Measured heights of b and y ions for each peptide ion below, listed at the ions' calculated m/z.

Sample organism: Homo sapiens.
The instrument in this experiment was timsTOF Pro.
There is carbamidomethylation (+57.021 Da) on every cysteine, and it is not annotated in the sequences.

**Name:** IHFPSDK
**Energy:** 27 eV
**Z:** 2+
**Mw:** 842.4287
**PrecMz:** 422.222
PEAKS
251.150 <64> "b2+"
262.140 <36> "y2+"
349.172 <54> "y3+"
398.219 <40> "b3+"
446.225 <41> "y4+"
593.293 <100> "y5+"
697.330 <28> "b6+"
730.352 <14> "y6+"

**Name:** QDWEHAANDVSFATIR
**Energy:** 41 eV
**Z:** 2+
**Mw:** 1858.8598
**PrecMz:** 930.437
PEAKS
430.172 <94> "b3+"
607.356 <70> "y5+"
694.388 <23> "y6+"
696.274 <45> "b5+"
767.311 <100> "b6+"
793.457 <36> "y7+"
838.348 <53> "b7+"
908.484 <53> "y8+"
1022.527 <69> "y9+"
1093.564 <96> "y10+"
1164.601 <67> "y11+"
1301.660 <54> "y12+"

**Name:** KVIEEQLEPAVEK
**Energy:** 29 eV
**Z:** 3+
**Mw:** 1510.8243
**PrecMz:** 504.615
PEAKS
272.160 <53> "y5++"
276.155 <30> "y2+"
375.224 <25> "y3+"
446.261 <31> "y4+"
470.297 <31> "b4+"
543.314 <100> "y5+"
569.311 <24> "b10++"
586.296 <3> "y10++"
599.340 <29> "b5+"
672.356 <32> "y6+"
727.398 <78> "b6+"
785.440 <26> "y7+"
840.483 <31> "b7+"

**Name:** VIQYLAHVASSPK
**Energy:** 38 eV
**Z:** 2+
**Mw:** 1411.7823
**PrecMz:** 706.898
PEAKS
213.160 <52> "b2+"
244.166 <25> "y2+"
331.198 <22> "y3+"
341.218 <44> "b3+"
418.230 <20> "y4+"
489.267 <48> "y5+"
504.282 <25> "b4+"
588.335 <64> "y6+"
617.366 <23> "b5+"
688.403 <21> "b6+"
725.394 <73> "y7+"
796.431 <100> "y8+"
825.462 <33> "b7+"
909.515 <99> "y9+"
924.530 <40> "b8+"
995.567 <15> "b9+"
1072.579 <76> "y10+"
1082.599 <20> "b10+"
1169.631 <12> "b11+"
1200.637 <18> "y11+"

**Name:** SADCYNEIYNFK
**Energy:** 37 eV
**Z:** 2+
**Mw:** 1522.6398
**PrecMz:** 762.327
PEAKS
294.181 <100> "y2+"
434.134 <100> "b4+"
571.287 <64> "y4+"
597.197 <38> "b5+"
684.372 <38> "y5+"
813.414 <46> "y6+"
840.283 <88> "b7+"
927.457 <92> "y7+"
953.367 <23> "b8+"
1090.520 <91> "y8+"
1250.551 <45> "y9+"
1365.578 <55> "y10+"
1377.542 <18> "b11+"

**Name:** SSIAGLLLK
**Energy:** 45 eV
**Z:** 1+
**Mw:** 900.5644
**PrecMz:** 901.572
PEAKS
373.281 <100> "y3+"
416.214 <39> "b5+"
486.365 <58> "y4+"
529.298 <68> "b6+"
543.386 <67> "y5+"
642.382 <60> "b7+"
755.466 <50> "b8+"

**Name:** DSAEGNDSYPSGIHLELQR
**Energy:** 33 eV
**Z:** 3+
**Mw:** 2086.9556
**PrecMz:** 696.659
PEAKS
274.103 <46> "b3+"
403.146 <52> "b4+"
416.262 <49> "y3+"
460.167 <36> "b5+"
526.796 <46> "y9++"
545.304 <47> "y4+"
574.210 <27> "b6+"
575.322 <50> "y10++"
656.854 <100> "y11++"
658.388 <41> "y5+"
689.237 <33> "b7+"
700.370 <45> "y12++"
757.884 <40> "y13++"
795.447 <47> "y6+"
814.905 <15> "y14++"
843.416 <44> "y15++"
907.937 <43> "y16++"
939.333 <42> "b9+"
965.553 <33> "y8+"
1149.637 <36> "y10+"
1399.733 <17> "y12+"

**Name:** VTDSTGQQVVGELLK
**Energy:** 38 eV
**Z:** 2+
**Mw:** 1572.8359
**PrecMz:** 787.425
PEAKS
260.197 <100> "y2+"
316.150 <77> "b3+"
373.281 <74> "y3+"
502.324 <26> "y4+"
504.230 <92> "b5+"
559.345 <89> "y5+"
561.251 <79> "b6+"
658.413 <74> "y6+"
689.310 <77> "b7+"
757.482 <79> "y7+"
817.369 <55> "b8+"
885.540 <37> "y8+"
916.437 <28> "b9+"
1013.599 <67> "y9+"
1070.620 <32> "y10+"
1171.668 <50> "y11+"
1258.700 <31> "y12+"
1373.727 <35> "y13+"

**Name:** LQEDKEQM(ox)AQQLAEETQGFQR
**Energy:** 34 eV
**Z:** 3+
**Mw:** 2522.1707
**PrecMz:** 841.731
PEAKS
242.150 <62> "b2+"
450.246 <45> "y3+"
486.219 <40> "b4+"
497.733 <92> "y8++"
507.267 <46> "y4+"
589.794 <77> "y10++"
609.277 <66> "b10++"
614.314 <39> "b5+"
635.326 <6> "y5+"
673.306 <64> "b11++"
717.852 <97> "y12++"
729.848 <30> "b12++"
736.374 <40> "y6+"
753.371 <47> "y13++"
765.367 <78> "b13++"
865.416 <13> "y7+"
944.933 <57> "b16++"
994.459 <74> "y8+"
1019.487 <75> "y17++"
1065.496 <48> "y9+"
1089.488 <47> "b9+"
1141.521 <26> "y19++"
1217.547 <100> "b10+"
1529.726 <29> "b13+"

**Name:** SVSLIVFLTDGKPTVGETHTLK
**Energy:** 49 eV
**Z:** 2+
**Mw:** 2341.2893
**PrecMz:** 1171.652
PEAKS
274.140 <32> "b3+"
387.224 <65> "b4+"
599.376 <85> "b6+"
728.394 <34> "y6+"
785.415 <44> "y7+"
884.484 <22> "y8+"
960.576 <33> "b9+"
985.531 <91> "y9+"
1082.584 <38> "y10+"
1132.625 <100> "b11+"
1483.775 <20> "y14+"